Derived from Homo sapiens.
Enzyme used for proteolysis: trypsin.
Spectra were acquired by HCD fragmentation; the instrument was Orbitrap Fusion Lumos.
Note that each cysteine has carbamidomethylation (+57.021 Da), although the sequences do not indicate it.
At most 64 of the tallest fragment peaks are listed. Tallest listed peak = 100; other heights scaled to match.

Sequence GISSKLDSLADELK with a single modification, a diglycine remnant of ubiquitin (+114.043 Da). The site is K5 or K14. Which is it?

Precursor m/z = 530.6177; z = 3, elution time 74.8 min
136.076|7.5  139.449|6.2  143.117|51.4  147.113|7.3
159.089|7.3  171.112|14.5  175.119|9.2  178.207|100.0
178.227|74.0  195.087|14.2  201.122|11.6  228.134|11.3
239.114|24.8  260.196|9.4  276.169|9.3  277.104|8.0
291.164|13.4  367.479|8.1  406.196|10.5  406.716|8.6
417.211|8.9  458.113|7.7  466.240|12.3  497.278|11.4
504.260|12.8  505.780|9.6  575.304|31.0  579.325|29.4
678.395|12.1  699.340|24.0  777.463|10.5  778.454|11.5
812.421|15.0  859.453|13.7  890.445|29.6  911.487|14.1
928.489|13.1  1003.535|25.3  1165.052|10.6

Checked against y5 at 575.304, y8 at 890.445 and y9 at 1003.535: K5 fits, no fit for K14. The site is K5: GISSK[GG]LDSLADELK.

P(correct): 0.99
Explained peaks:
143.117 a2
147.113 y1
171.112 b2
260.196 y2
417.211 int SSK[GG]
504.260 y4
575.304 y5
890.445 y8
1003.535 y9